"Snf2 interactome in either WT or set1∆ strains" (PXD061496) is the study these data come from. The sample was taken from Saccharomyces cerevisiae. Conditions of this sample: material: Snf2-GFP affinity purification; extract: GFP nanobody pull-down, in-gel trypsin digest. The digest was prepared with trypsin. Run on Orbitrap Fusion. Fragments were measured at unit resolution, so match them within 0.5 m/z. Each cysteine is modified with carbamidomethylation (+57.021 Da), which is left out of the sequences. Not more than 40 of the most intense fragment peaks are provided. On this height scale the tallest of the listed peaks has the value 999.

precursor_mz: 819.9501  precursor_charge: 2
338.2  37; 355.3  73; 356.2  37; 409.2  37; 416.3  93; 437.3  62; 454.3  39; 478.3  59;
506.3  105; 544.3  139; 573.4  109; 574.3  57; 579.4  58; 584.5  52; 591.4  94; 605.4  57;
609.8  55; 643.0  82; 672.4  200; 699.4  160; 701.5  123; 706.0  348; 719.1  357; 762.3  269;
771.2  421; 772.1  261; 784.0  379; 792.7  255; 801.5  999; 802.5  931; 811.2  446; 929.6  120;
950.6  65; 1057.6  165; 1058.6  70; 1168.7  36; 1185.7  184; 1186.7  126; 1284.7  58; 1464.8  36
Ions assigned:
  801.5 y6
  811.2 p-H2O++
  672.4 y5
  1185.7 y9
  1057.6 y8
  699.4 y11++
  544.3 y4
  1186.7 y9 isotope
  929.6 y7
  416.3 y3
  643.0 y10++
  355.3 b3
  1058.6 y8 isotope
  950.6 b8-NH3
  437.3 b4-NH3
  1284.7 y10
  454.3 b4
  338.2 b3-NH3
  1464.8 b12
  1168.7 y9-NH3
Rank 1: QLLVQQQQ[+0.9840]QQQLR
Chance of being right: 0.95
Other contenders: none
Molecular formula: C69H119N23O23; Calculated mass: 1637.8849 Da; Cleavages seen: 10 of 12; Organism: Saccharomyces cerevisiae; Order not fixed by the main ion series: Q1-L2, Q11-L12